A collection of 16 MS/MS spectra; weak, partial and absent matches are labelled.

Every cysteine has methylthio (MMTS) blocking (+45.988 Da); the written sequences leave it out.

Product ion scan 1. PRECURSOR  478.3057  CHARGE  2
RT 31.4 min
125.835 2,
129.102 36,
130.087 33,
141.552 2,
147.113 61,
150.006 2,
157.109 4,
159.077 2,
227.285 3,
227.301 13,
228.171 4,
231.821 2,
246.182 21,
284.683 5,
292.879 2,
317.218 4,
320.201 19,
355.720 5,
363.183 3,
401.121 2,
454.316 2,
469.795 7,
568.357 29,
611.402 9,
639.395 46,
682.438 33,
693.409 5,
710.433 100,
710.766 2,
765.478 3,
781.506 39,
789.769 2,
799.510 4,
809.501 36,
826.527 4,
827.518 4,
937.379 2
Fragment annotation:
147.113 → y(1)
246.182 → y(2)
317.218 → y(3)
799.510 → y(8)
454.316 → b(4)
568.357 → b(5)
284.683 → b(5)++
639.395 → b(6)
320.201 → b(6)++
710.433 → b(7)
355.720 → b(7)++
809.501 → b(8)
129.102 → y(1)-H2O
130.087 → y(1)-NH3
228.171 → y(2)-H2O
693.409 → b(7)-NH3
611.402 → a(6)
682.438 → a(7)
781.506 → a(8)
469.795 → prec-NH3++
Top candidate: RLLANAAVK
Posterior probability: 99%

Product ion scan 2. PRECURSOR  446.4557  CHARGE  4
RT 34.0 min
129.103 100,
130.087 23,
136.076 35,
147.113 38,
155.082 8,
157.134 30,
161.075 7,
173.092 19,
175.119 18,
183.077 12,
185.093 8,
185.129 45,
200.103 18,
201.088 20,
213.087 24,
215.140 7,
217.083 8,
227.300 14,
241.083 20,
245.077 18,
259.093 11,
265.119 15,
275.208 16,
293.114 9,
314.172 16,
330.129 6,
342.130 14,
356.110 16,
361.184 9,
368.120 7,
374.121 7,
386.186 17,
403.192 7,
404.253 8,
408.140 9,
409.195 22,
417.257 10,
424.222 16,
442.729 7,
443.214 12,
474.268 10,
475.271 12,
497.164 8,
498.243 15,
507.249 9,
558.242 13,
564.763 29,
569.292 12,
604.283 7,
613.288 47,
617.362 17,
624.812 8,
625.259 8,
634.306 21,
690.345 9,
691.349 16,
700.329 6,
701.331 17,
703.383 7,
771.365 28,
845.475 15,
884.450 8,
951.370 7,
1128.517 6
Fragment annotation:
147.113 → y(1)
275.208 → y(2)
404.253 → y(3)
634.306 → y(5)
771.365 → y(6)
386.186 → y(6)++
884.450 → y(7)
442.729 → y(7)++
507.249 → y(8)++
1128.517 → y(9)
564.763 → y(9)++
613.288 → y(10)++
409.195 → y(10)+++
185.129 → b(2)
314.172 → b(3)
443.214 → b(4)
558.242 → b(5)
129.103 → y(1)-H2O
130.087 → y(1)-NH3
498.243 → y(8)-H2O++
604.283 → y(10)-H2O++
157.134 → a(2)
173.092 → internal AE-CO
183.077 → internal AE-H2O
185.093 → internal DP-CO
201.088 → internal AE
213.087 → internal DP
217.083 → internal ED-CO
241.083 → internal EE-H2O
245.077 → internal ED
259.093 → internal EE
330.129 → internal AEE
342.130 → internal EDP
356.110 → internal EED-H2O
368.120 → internal HDD
374.121 → internal EED
497.164 → internal HDDE
Top candidate: LAEEDPDEIHDDEKK
Posterior probability: 99%

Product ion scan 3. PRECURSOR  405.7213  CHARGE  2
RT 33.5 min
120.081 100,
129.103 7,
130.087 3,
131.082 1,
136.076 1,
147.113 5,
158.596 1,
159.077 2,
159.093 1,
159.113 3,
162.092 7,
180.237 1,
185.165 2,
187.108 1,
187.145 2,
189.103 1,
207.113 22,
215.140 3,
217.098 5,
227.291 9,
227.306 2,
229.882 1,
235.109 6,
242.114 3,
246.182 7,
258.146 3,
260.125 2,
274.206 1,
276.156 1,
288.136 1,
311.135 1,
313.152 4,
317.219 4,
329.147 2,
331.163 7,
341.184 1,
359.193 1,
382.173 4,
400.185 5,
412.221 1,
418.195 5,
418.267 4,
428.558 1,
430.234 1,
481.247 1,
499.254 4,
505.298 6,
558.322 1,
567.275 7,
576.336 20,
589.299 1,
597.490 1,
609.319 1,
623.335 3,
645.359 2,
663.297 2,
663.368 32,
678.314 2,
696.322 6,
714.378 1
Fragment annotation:
147.113 → y(1)
246.182 → y(2)
317.219 → y(3)
418.267 → y(4)
505.298 → y(5)
576.336 → y(6)
663.368 → y(7)
235.109 → b(2)
129.103 → y(1)-H2O
130.087 → y(1)-NH3
558.322 → y(6)-H2O
645.359 → y(7)-H2O
217.098 → b(2)-H2O
288.136 → b(3)-H2O
207.113 → a(2)
131.082 → internal SA-CO
159.077 → internal SA
242.114 → internal AST-H2O
260.125 → internal AST
331.163 → internal ASTA
359.193 → internal STAV
120.081 → immonium F
Top candidate: FSASTAVK
Posterior probability: 99%

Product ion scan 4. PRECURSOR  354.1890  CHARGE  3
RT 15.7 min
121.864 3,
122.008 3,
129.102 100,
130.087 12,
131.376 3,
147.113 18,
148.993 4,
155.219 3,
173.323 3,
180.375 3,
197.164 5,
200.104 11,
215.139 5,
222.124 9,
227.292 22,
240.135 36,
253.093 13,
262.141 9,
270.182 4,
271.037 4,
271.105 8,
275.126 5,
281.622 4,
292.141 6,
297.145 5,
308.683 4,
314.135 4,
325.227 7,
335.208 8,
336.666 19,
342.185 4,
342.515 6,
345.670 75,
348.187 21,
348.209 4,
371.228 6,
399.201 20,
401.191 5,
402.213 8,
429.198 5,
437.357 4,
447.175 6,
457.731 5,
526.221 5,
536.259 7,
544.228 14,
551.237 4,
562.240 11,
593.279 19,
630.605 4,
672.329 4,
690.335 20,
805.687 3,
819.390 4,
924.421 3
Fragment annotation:
147.113 → y(1)
262.141 → y(2)
399.201 → y(3)
200.104 → y(3)++
536.259 → y(4)
593.279 → y(5)
297.145 → y(5)++
690.335 → y(6)
345.670 → y(6)++
402.213 → y(7)++
371.228 → b(3)
457.731 → b(8)++
129.102 → y(1)-H2O
130.087 → y(1)-NH3
672.329 → y(6)-H2O
336.666 → y(6)-H2O++
240.135 → b(2)-H2O
348.187 → prec-H2O+++
253.093 → internal HD
275.126 → internal HH
292.141 → internal PGH
429.198 → internal PGHH
447.175 → internal GHHD
544.228 → internal PGHHD
Top candidate: EKLPGHHDK
Posterior probability: 99%

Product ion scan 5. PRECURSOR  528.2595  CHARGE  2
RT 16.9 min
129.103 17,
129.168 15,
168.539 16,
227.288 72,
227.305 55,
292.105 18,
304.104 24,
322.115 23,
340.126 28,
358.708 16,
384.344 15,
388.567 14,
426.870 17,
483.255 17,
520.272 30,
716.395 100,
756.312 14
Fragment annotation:
520.272 → y(5)
716.395 → y(7)
340.126 → b(3)
129.103 → y(1)-H2O
322.115 → b(3)-H2O
483.255 → internal PVTNA
Top candidate: DSHPVTNASK
Posterior probability: 60%

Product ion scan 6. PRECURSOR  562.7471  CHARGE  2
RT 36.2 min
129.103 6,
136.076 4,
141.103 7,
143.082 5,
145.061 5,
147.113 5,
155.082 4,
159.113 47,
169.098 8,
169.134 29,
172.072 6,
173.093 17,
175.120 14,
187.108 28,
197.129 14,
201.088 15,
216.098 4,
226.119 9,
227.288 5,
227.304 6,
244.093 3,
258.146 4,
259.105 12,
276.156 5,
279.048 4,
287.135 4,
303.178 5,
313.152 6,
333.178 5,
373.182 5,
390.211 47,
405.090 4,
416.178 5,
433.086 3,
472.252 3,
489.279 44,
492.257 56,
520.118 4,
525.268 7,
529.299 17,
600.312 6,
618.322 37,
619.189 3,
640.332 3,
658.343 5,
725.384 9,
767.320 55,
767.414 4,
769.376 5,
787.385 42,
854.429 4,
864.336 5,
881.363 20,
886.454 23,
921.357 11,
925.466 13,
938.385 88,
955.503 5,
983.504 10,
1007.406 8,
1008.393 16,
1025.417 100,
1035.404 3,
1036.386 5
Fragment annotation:
175.120 → y(1)
303.178 → y(2)
390.211 → y(3)
489.279 → y(4)
618.322 → y(5)
767.320 → y(6)
881.363 → y(7)
938.385 → y(8)
1025.417 → y(9)
187.108 → b(2)
373.182 → y(3)-NH3
472.252 → y(4)-NH3
600.312 → y(5)-H2O
864.336 → y(7)-NH3
921.357 → y(8)-NH3
1007.406 → y(9)-H2O
1008.393 → y(9)-NH3
169.098 → b(2)-H2O
226.119 → b(3)-H2O
619.189 → b(6)-NH3
159.113 → a(2)
145.061 → internal SG
172.072 → internal GN
216.098 → internal SQ
259.105 → internal SGN
279.048 → internal CE
Top candidate: VSGNCEVSQR
Posterior probability: 99%

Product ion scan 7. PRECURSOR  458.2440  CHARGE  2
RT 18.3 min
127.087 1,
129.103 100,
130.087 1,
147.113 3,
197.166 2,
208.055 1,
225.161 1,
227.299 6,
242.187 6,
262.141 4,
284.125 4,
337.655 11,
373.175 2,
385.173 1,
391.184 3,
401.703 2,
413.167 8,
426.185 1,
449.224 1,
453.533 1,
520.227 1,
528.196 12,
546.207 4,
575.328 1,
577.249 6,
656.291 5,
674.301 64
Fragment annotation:
147.113 → y(1)
262.141 → y(2)
391.184 → y(3)
520.227 → y(4)
577.249 → y(5)
674.301 → y(6)
337.655 → y(6)++
401.703 → y(7)++
242.187 → b(2)
129.103 → y(1)-H2O
130.087 → y(1)-NH3
373.175 → y(3)-H2O
656.291 → y(6)-H2O
225.161 → b(2)-NH3
284.125 → internal PGE
413.167 → internal PGEE
528.196 → internal PGEED
Top candidate: LKPGEEDK
Posterior probability: 99%

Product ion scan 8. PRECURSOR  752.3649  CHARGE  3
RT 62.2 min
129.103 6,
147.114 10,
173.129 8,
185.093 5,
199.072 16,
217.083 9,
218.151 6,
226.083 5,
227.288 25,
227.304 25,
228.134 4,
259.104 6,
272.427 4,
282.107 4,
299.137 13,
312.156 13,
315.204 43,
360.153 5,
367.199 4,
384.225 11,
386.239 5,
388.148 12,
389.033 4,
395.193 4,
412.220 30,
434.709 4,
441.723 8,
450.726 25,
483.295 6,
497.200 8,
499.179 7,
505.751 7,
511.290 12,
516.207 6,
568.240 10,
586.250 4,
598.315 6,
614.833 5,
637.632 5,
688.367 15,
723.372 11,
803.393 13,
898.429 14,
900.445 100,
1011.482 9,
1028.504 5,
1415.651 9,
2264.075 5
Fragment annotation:
147.114 → y(1)
218.151 → y(2)
315.204 → y(3)
386.239 → y(4)
688.367 → y(7)
803.393 → y(8)
900.445 → y(9)
450.726 → y(9)++
1028.504 → y(10)
1415.651 → y(14)
217.083 → b(2)
129.103 → y(1)-H2O
441.723 → y(9)-H2O++
1011.482 → y(10)-NH3
505.751 → y(10)-H2O++
199.072 → b(2)-H2O
312.156 → b(3)-H2O
723.372 → b(7)-H2O
185.093 → internal PS
228.134 → internal NL
259.104 → internal SGN
299.137 → internal PSN
388.148 → internal SGNE
412.220 → internal IPSN
511.290 → internal PSNLV
586.250 → internal PDSNTA
Top candidate: ESIPSNLVSGNEQPDSNTAPAK
Posterior probability: 90%

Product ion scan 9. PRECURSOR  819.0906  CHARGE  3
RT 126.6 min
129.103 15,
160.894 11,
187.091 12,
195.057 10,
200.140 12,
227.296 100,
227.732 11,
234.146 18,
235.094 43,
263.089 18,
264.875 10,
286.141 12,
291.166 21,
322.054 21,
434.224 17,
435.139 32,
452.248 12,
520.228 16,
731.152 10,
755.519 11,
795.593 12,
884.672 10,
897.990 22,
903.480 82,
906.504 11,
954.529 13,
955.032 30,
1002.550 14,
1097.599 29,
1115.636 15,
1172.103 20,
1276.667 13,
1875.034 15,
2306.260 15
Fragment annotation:
234.146 → y(2)
434.224 → y(4)
903.480 → y(9)
452.248 → y(9)++
1002.550 → y(10)
1115.636 → y(11)
897.990 → y(17)++
954.529 → y(18)++
263.089 → b(2)
435.139 → b(4)
129.103 → y(1)-H2O
235.094 → a(2)
286.141 → internal DGI
322.054 → internal CDG
Top candidate: ICDGILNLLDSHLVPTASLAESK
Posterior probability: 90%

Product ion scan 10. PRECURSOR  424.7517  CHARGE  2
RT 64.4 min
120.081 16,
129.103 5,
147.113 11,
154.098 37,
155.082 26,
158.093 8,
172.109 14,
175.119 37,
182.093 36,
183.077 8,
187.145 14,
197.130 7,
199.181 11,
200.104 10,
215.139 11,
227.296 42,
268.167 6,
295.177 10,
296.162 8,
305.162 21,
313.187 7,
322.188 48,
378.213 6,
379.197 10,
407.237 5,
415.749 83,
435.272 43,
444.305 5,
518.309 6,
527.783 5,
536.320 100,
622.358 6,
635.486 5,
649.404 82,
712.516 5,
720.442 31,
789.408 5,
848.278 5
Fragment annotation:
175.119 → y(1)
322.188 → y(2)
435.272 → y(3)
536.320 → y(4)
649.404 → y(5)
720.442 → y(6)
200.104 → b(2)
313.187 → b(3)
158.093 → y(1)-NH3
305.162 → y(2)-NH3
518.309 → y(4)-H2O
182.093 → b(2)-H2O
183.077 → b(2)-NH3
295.177 → b(3)-H2O
296.162 → b(3)-NH3
172.109 → a(2)
415.749 → prec-H2O++
187.145 → internal LT-CO
197.130 → internal LT-H2O
215.139 → internal LT
120.081 → immonium F
Top candidate: QALTIFR
Posterior probability: 99%

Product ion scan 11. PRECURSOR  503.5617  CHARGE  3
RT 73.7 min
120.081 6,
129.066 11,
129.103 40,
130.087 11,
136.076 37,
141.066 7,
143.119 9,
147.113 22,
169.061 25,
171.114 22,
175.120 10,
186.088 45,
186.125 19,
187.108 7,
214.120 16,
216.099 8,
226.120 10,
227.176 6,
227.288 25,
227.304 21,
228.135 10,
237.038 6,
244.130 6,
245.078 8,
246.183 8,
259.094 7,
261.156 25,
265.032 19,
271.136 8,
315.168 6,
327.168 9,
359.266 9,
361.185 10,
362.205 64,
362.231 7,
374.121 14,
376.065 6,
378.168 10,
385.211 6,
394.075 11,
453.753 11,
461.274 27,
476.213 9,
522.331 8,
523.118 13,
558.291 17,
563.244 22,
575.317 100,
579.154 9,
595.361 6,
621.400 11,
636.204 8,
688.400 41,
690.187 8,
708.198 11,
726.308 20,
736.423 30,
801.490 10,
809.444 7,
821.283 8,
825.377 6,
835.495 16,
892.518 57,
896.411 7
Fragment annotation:
147.113 → y(1)
261.156 → y(2)
362.205 → y(3)
461.274 → y(4)
575.317 → y(5)
688.400 → y(6)
801.490 → y(7)
186.088 → b(2)
579.154 → b(5)
708.198 → b(6)
821.283 → b(7)
129.103 → y(1)-H2O
130.087 → y(1)-NH3
244.130 → y(2)-NH3
558.291 → y(5)-NH3
169.061 → b(2)-NH3
690.187 → b(6)-H2O
186.125 → internal NV-CO
214.120 → internal NV
216.099 → internal TN
227.176 → internal LI
228.135 → internal IN
237.038 → internal CD-CO
245.078 → internal DE
259.094 → internal EE
265.032 → internal CD
315.168 → internal NVT
374.121 → internal DEE
376.065 → internal CDE-H2O
394.075 → internal CDE
523.118 → internal CDEE
Top candidate: GQCDEELINVTNK
Posterior probability: 99%

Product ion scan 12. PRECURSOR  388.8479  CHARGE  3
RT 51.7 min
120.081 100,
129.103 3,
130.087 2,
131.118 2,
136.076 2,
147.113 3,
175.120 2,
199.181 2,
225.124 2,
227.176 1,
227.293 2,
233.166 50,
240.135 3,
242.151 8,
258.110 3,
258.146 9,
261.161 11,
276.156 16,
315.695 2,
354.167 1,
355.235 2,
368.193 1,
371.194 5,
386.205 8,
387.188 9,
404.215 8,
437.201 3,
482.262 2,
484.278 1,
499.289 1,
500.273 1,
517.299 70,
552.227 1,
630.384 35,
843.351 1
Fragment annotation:
175.120 → y(1)
437.201 → y(3)
552.227 → y(4)
843.351 → y(6)
136.076 → immonium Y
Top candidate: ALHQYDCLR
Posterior probability: 90%

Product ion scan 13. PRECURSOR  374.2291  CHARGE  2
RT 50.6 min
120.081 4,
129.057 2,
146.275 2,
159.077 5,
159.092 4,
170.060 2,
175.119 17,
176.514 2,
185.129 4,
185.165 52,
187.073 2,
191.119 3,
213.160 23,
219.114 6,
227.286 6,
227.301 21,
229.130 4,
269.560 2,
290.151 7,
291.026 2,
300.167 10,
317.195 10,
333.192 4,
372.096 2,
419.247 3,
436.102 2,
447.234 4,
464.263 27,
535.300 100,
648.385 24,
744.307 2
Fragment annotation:
175.119 → y(1)
317.195 → y(3)
464.263 → y(4)
535.300 → y(5)
648.385 → y(6)
213.160 → b(2)
229.130 → y(2)-NH3
300.167 → y(3)-NH3
447.234 → y(4)-NH3
185.165 → a(2)
185.129 → internal LA
191.119 → internal AF-CO
219.114 → internal AF
290.151 → internal AFA
120.081 → immonium F
Top candidate: VLAFAAR
Posterior probability: 99%

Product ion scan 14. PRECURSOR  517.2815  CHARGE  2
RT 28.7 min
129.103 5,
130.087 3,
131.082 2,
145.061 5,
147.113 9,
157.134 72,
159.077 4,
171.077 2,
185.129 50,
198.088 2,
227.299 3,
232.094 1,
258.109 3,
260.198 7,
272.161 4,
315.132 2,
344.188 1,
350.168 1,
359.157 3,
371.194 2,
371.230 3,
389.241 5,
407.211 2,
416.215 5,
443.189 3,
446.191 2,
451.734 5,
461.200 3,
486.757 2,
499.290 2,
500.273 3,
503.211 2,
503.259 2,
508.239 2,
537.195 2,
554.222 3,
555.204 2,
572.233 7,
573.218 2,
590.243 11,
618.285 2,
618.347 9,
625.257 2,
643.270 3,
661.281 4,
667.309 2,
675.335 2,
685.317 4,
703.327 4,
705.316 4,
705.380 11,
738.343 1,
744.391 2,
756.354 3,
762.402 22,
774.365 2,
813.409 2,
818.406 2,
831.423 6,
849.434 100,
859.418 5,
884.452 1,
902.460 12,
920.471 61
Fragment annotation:
147.113 → y(1)
260.198 → y(2)
389.241 → y(3)
618.347 → y(5)
705.380 → y(6)
762.402 → y(7)
849.434 → y(8)
920.471 → y(9)
185.129 → b(2)
272.161 → b(3)
416.215 → b(5)
774.365 → b(8)
129.103 → y(1)-H2O
130.087 → y(1)-NH3
371.230 → y(3)-H2O
499.290 → y(4)-H2O
500.273 → y(4)-NH3
344.188 → y(6)-H2O++
744.391 → y(7)-H2O
831.423 → y(8)-H2O
902.460 → y(9)-H2O
451.734 → y(9)-H2O++
756.354 → b(8)-H2O
157.134 → a(2)
131.082 → internal AS-CO
145.061 → internal SG
159.077 → internal AS
232.094 → internal SGS
258.109 → internal QE
359.157 → internal TQE
371.194 → internal QEI
446.191 → internal STQE
Top candidate: IASGSTQEIK
Posterior probability: 99%

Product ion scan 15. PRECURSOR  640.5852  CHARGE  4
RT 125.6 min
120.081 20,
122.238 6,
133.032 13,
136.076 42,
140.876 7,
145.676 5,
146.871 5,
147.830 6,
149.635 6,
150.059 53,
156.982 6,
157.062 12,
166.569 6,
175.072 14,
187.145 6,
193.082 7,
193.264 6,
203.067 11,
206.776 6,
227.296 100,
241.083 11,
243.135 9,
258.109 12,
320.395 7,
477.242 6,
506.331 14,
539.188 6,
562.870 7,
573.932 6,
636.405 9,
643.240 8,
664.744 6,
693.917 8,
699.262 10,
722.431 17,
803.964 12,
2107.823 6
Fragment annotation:
506.331 → y(8)++
562.870 → y(9)++
636.405 → y(10)++
693.917 → y(11)++
722.431 → y(12)++
803.964 → y(13)++
120.081 → immonium F
136.076 → immonium Y
Top candidate: LAQSFEYNYGDFIPILRPFLR
Posterior probability: 90%

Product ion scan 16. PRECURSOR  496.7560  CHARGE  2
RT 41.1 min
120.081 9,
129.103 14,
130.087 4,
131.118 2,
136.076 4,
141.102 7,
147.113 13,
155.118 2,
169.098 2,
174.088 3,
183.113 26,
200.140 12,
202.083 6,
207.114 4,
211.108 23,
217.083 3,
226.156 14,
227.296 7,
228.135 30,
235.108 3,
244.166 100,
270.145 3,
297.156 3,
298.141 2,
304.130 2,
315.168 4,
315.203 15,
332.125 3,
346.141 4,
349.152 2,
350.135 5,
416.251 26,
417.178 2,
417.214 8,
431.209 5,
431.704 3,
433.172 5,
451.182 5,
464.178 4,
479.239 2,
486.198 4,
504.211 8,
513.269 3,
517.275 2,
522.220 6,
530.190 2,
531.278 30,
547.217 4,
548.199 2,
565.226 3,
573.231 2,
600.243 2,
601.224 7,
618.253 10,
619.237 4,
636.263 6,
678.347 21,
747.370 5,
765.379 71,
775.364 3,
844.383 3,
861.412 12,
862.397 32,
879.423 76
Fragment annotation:
147.113 → y(1)
244.166 → y(2)
315.203 → y(3)
416.251 → y(4)
531.278 → y(5)
678.347 → y(6)
765.379 → y(7)
879.423 → y(8)
228.135 → b(2)
315.168 → b(3)
129.103 → y(1)-H2O
130.087 → y(1)-NH3
226.156 → y(2)-H2O
513.269 → y(5)-H2O
747.370 → y(7)-H2O
861.412 → y(8)-H2O
862.397 → y(8)-NH3
431.209 → y(8)-H2O++
431.704 → y(8)-NH3++
211.108 → b(2)-NH3
297.156 → b(3)-H2O
298.141 → b(3)-NH3
200.140 → a(2)
141.102 → internal AP-CO
169.098 → internal AP
174.088 → internal NS-CO
202.083 → internal NS
207.114 → internal SF-CO
217.083 → internal DT
235.108 → internal SF
270.145 → internal TAP
332.125 → internal SFD-H2O
349.152 → internal NSF
350.135 → internal SFD
451.182 → internal SFDT
464.178 → internal NSFD
120.081 → immonium F
Top candidate: INSFDTAPK
Posterior probability: 99%

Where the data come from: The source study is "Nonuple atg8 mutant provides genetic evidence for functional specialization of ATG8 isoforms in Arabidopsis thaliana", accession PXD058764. The sample was taken from Arabidopsis thaliana. Conditions of this sample: strain: Col-0; material: seedlings, 7-day-old; extract: streptavidin pull-down of biotinylated proteins, on-bead trypsin digest. Proteolysis: trypsin. The peptide ions were fragmented by HCD; the mass spectrometer was Orbitrap Exploris 480.